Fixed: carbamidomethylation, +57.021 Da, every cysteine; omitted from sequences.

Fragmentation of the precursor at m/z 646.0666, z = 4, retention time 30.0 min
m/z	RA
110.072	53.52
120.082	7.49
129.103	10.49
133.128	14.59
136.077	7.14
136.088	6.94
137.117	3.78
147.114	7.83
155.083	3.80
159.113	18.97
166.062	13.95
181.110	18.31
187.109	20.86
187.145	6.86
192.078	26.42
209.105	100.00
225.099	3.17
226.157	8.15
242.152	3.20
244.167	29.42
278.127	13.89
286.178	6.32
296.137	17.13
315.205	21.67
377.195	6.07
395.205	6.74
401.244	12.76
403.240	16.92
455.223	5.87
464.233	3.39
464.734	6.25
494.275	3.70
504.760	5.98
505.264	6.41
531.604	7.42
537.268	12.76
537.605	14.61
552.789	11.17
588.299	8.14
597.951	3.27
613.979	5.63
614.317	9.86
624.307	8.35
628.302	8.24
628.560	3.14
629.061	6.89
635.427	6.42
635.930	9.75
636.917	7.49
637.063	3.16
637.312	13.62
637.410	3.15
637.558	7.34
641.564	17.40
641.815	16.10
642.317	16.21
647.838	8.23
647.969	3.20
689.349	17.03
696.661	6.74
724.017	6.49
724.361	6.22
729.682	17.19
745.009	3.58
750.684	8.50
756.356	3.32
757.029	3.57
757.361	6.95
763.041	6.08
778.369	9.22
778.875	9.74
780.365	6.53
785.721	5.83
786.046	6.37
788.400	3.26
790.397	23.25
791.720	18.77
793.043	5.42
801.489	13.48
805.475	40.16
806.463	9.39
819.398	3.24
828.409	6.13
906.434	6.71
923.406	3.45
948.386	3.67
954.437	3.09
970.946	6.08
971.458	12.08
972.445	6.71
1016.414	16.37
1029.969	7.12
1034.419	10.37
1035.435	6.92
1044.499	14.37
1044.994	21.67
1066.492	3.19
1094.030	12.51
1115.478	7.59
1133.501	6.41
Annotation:
110.072	imm(H)
120.082	imm(F)
129.103	y1-H2O
147.114	y1
155.083	GP internal
159.113	SV-CO internal
181.110	a2
187.109	SV internal
209.105	b2
225.099	HS internal
226.157	y2-H2O
244.167	y2
278.127	b3-H2O
286.178	SVV internal
296.137	b3
315.205	y3
377.195	b4-H2O
395.205	b4
455.223	y9-H2O^2
464.233	y9^2
494.275	b5
504.760	y10-H2O^2
505.264	y10-H2O^2 iso1
537.268	y16^3
537.605	y16^3 iso1
588.299	y6
597.951	b17^3
628.302	y24^4
641.564	parent-H2O^4
641.815	b12^2
642.317	b12^2 iso1
689.349	y7
696.661	y20^3
729.682	y21^3
756.356	b22^3
778.369	b15^2
778.875	b15^2 iso1
790.397	y8
791.720	y23^3
906.434	y18^2
954.437	b9-H2O
970.946	y19^2
972.445	b9
1044.499	y20^2
1044.994	y20^2 iso1
1094.030	y21^2
Possible identities:
- AHSVVFESDGPRGSEVHTTSADAPK 99%
Modifications: none; Elemental formula: C109H169N33O40; Calculated mass: 2580.2205 Da; Share of listed intensity explained: 59%; Source protein: Zinc finger protein 516 (ZNF516, Q92618); Protein positions: 1119-1143; Taxon: Homo sapiens; Residues the ladder does not order: S8-D9, G10-R12, G13-E15, S20-D22

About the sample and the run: Species sampled: Homo sapiens. Sample details: extract: whole proteome; method: triplex SILAC (light/medium/heavy), basic reversed-phase fractionation, Q Exactive; silac mix: light DMSO, medium lenalidomide 1 uM, heavy lenalidomide 10 uM; fraction: 16. Protease: trypsin. Ion dissociation was performed by HCD.